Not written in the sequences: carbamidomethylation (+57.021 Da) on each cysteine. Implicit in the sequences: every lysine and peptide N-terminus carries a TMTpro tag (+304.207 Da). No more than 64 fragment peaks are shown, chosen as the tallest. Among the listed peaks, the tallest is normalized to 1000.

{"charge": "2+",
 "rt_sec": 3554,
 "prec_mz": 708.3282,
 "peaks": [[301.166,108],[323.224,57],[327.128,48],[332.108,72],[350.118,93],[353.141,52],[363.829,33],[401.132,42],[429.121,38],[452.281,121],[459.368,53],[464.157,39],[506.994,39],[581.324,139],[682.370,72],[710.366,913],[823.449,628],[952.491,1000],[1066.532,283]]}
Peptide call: FEELENTDD
ID confidence: 99%
Molecular formula: C54[13C]7H91N11[15N]2O25
Matched intensity: 88%
Cleavages seen: 6 of 8
Species: Homo sapiens
Order not shown by the fragments: T7-D9
Fragment matches: y3-H2O at 332.108, y3 at 350.118, b1 at 452.281, y4 at 464.157, b2 at 581.324, a3 at 682.370, b3 at 710.366, b4 at 823.449, b5 at 952.491, b6 at 1066.532

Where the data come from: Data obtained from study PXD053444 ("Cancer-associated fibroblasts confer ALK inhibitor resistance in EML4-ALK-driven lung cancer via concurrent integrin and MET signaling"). Biological source: Homo sapiens. The sample: run type: fraction series; extract: whole proteome (no phospho-enrichment); tmt channels: vehicle (DMSO) or ALK inhibitor (AL1), monoculture or coculture with fibroblasts, 4 replicates each; fraction: 19. Proteolytic enzyme: trypsin. For these measurements the instrument was Q Exactive.